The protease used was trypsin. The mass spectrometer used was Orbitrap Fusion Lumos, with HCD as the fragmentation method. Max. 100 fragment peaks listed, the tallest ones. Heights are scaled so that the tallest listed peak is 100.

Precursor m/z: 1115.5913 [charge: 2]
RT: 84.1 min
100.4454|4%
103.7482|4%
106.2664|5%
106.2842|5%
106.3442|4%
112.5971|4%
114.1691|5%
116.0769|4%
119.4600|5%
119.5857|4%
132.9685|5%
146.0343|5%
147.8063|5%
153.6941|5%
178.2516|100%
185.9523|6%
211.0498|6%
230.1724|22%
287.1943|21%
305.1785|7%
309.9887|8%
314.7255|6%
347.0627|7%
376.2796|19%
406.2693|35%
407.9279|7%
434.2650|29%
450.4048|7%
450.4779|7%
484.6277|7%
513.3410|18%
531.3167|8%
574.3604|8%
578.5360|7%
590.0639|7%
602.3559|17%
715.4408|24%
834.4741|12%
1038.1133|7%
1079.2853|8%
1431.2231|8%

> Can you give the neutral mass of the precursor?
That works out to 2229.168 Da: (m/z − 1.00728) × 2.

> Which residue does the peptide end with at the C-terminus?
Lysine, K.

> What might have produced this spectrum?
(+229.16)-GFPAITYSTNDSAYHK(+229.16)
Confidence in the match: 99%

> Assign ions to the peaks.
376.28	y1
513.34	y2
834.47	y5
287.19	b1
434.27	b2
531.32	b3
602.36	b4
715.44	b5
406.27	a2
574.36	a4
230.17	cleaved tag

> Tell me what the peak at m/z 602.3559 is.
The ion at m/z 602.3559 is b4, corresponding to the first 4 residues (GFPA), charge 1+.

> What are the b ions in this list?
b1, b2, b3, b4 and b5.